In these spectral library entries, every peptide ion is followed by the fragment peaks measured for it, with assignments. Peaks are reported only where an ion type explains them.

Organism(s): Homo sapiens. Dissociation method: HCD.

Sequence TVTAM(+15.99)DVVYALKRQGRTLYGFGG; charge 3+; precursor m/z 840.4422
101.071 [0.110] "immonium Q"
120.081 [0.091] "immonium F"
133.061 [0.019] "y2"
136.075 [0.056] "immonium Y"
145.097 [0.106] "internal-TA-CO"
155.081 [0.025] "internal-TA-H2O"
173.094 [0.056] "internal-TA"
173.128 [1.000] "a2"
183.113 [0.021] "b2-H2O"
201.123 [0.276] "b2"
219.080 [0.015] "internal-AM(+15.99)"
263.069 [0.048] "internal-M(+15.99)D"
284.160 [0.067] "b3-H2O"
302.170 [0.052] "b3"
334.107 [0.020] "internal-AM(+15.99)D"
355.197 [0.037] "b4-H2O"
362.137 [0.025] "internal-M(+15.99)DV"
435.153 [0.036] "internal-TAM(+15.99)D"
670.365 [0.014] "y12^2"
726.906 [0.017] "y13^2"
762.423 [0.044] "y14^2"
835.441 [0.016] "y15-NH3^2"
843.955 [0.130] "y15^2"
884.981 [0.020] "y16-NH3^2"
893.490 [0.194] "y16^2"
934.516 [0.023] "y17-NH3^2"
943.024 [0.195] "y17^2"
992.027 [0.036] "y18-NH3^2"
1000.540 [0.190] "y18^2"
1042.059 [0.158] "y19-CH4SO^2"
1042.557 [0.232] "y19-CH4SO^2 M+1"
1055.532 [0.026] "y10"
1065.056 [0.016] "y19-H2O^2"
1074.057 [0.053] "y19^2"
1077.577 [0.146] "y20-CH4SO^2"
1109.576 [0.025] "y20^2"
1128.098 [0.320] "y21-CH4SO^2"
1160.099 [0.056] "y21^2"
1194.604 [0.018] "y11-NH3"
Conf.: 99%